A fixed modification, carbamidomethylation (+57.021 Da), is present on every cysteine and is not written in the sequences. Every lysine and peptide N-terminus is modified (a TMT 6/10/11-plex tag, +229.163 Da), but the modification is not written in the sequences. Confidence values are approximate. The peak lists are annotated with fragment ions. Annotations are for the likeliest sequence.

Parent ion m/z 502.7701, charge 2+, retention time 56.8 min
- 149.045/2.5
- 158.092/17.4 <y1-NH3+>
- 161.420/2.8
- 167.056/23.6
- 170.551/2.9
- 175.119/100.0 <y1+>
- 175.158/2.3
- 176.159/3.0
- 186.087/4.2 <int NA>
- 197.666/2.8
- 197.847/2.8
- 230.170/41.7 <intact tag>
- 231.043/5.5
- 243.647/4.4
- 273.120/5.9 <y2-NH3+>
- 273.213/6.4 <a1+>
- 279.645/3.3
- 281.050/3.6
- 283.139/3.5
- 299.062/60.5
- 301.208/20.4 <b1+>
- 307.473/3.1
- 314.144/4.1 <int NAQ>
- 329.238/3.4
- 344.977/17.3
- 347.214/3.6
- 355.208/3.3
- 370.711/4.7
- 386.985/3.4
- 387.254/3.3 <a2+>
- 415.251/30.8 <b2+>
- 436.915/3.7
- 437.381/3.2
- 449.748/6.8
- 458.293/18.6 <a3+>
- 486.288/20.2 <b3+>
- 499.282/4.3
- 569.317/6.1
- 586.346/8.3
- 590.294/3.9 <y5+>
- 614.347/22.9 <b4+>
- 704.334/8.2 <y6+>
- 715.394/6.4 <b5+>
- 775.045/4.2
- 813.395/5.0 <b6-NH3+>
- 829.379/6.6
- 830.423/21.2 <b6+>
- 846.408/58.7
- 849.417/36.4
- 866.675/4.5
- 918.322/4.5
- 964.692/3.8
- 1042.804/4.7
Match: ANAQTDR (99%)
PTMs: only the fixed ones; Calculated mass: 1003.5250 Da; Precursor error: +0.7 ppm; Explained intensity: 52%; Backbone bonds with an ion: 6 of 6; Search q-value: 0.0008; Protein match: HLA class I histocompatibility antigen, alpha chain F (HLA-F, P30511); Protein positions: 90-96; Organism: Homo sapiens; Measured neutral mass: 1003.526 Da

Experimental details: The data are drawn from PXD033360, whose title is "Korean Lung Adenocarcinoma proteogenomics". Sample organism: Homo sapiens. Sample conditions: material: lung tissue; clinical group: never-smoker lung adenocarcinoma without EGFR or ALK alteration; extract: tryptic peptides, high-pH reversed-phase fraction, global proteome; fraction: 13. Protein digestion was performed with trypsin. How were the spectra acquired? On Q Exactive, using HCD.